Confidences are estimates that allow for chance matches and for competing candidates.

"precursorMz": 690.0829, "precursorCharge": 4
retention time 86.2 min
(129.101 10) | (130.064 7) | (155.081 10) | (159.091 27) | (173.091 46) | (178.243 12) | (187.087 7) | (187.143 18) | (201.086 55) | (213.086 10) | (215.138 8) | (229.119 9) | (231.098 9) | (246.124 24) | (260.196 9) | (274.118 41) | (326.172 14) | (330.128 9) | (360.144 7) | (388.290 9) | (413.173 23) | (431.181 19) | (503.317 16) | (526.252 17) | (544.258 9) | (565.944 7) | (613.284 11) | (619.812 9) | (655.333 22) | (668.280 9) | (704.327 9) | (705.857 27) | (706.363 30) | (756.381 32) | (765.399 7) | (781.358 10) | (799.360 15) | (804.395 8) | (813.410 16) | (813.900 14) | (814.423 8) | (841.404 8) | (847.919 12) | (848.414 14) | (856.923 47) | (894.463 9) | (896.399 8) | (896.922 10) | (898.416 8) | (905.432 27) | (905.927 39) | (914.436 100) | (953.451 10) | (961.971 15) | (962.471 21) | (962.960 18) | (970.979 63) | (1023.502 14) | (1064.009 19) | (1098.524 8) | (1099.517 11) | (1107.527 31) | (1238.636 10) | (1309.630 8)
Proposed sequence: AEETISWLDSNTTASKEEFDDKLK - very strong, 99%
PTMs: none
Elemental formula: C119H185N29O46
Calculated monoisotopic mass: 2756.3028 Da
Measured neutral mass: 2756.302 Da
Residues whose order the peaks leave open: A1-E2, S15-K16, F19-D20, L23-K24
Peaks accounted for: 129.101: y1-H2O; 159.091: imm. W; 173.091: a2; 187.143: internal TI-CO; 201.086: b2; 213.086: internal ET-H2O; 215.138: internal TI; 229.119: internal LD; 231.098: internal ET; 246.124: internal SW-CO; 260.196: y2; 274.118: internal SW; 330.128: b3; 388.290: y3; 413.173: b4-H2O; 431.181: b4; 503.317: y4; 526.252: b5-H2O; 544.258: b5; 613.284: b6-H2O; 619.812: y10(2+); 655.333: y11(2+); 705.857: y12(2+); 706.363: y12(2+) iso1; 756.381: y13(2+); 765.399: y6; 799.360: b7-H2O; 804.395: y14-H2O(2+); 813.410: y14(2+); 847.919: y15-H2O(2+); 848.414: y15-NH3(2+); 856.923: y15(2+); 894.463: y7; 905.432: y16-H2O(2+); 905.927: y16-NH3(2+); 914.436: y16(2+); 961.971: y17-H2O(2+); 962.471: y17-NH3(2+); 970.979: y17(2+); 1023.502: y8; 1064.009: y18(2+); 1098.524: y19-H2O(2+); 1107.527: y19(2+); 1238.636: y10

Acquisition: Sample conditions: organism: Saccharomyces cerevisiae. Protein digestion was performed with trypsin. The peptide ions were fragmented by HCD.